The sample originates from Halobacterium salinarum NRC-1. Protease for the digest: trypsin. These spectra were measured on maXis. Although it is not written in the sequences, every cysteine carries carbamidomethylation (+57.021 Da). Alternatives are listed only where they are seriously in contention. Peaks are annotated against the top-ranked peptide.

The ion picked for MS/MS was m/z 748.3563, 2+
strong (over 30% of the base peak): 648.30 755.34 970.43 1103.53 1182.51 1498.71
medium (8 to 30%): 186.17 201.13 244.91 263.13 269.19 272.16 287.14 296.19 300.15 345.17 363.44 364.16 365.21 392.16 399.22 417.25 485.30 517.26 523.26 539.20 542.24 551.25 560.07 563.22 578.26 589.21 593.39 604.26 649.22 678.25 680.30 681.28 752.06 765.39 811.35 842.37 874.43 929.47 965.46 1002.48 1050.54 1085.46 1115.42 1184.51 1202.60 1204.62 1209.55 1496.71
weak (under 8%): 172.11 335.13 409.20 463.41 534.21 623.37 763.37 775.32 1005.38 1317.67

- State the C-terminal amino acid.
  K = lysine.

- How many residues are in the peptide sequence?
  It contains 15 residues.

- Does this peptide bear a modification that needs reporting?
  No reportable modification.

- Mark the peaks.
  [(551.25, "y5"), (755.34, "y7 +GF"), (842.37, "y8 +S"), (970.43, "y10 +GA"), (1085.46, "y11 +D"), (1182.51, "y12 +P"), (648.30, "y13^2 +I"), (1002.48, "b11"), (1103.53, "b12 +T"), (680.30, "y6-18"), (681.28, "y6-17"), (296.19, "b3-18")]

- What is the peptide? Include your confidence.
  * ISIPDGASGFGTMDK, probability 99%

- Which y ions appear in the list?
  y5, y7, y8, y10, y11, y12 and y13.

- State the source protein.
  Halocyanin HcpC (hcpC, A0A510N5G4), residues 110 to 124.

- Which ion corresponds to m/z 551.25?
  You are looking at y5 at m/z 551.25, which corresponds to the last 5 residues (GTMDK), charge 1+.

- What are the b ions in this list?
  b11 and b12.